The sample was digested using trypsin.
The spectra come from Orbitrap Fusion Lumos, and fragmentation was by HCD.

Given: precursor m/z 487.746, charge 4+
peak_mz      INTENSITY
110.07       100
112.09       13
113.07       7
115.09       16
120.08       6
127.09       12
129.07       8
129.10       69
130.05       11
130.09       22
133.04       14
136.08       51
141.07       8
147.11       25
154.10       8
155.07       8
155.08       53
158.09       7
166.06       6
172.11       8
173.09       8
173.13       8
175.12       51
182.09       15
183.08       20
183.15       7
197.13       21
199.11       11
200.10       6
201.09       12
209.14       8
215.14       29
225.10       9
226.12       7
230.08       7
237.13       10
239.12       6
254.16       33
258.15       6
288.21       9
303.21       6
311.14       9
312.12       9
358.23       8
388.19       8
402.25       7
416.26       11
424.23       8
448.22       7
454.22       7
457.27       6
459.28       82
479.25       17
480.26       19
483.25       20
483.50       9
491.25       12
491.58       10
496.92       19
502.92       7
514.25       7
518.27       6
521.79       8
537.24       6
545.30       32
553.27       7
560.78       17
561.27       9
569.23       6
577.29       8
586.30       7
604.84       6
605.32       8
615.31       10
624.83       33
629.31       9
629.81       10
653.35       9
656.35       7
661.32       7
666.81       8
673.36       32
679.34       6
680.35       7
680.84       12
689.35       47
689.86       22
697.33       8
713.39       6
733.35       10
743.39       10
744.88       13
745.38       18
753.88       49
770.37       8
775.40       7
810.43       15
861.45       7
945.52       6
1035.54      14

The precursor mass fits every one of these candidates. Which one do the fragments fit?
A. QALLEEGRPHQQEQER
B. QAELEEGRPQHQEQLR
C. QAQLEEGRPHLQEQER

B, sequence QAELEEGRPQHQEQLR. Ion matches (b and y): 4 for A, 13 for B and 3 for C.

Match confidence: secure
Fragment annotation: 110.07 is immonium H; 112.09 is immonium R-17; 158.09 is y1-17; 172.11 is a2; 175.12 is y1; 182.09 is b2-18; 183.08 is b2-17; 200.10 is b2; 288.21 is y2; 311.14 is b3-18; 312.12 is b3-17; 416.26 is y3; 424.23 is b4-18; 448.22 is b8-18^2; 483.25 is prec-18^4; 483.50 is prec-17^4; 502.92 is y12^3; 518.27 is y8^2; 545.30 is y4; 553.27 is b5-18; 560.78 is b10-18^2; 561.27 is b10-17^2; 624.83 is y10^2; 629.31 is b11-18^2; 629.81 is b11-18^2+i; 656.35 is y5-17; 673.36 is y5; 680.35 is y11-18^2; 680.84 is y11-17^2; 689.35 is y11^2; 744.88 is y12-18^2; 745.38 is y12-18^2+i; 753.88 is y12^2; 810.43 is y6; 1035.54 is y8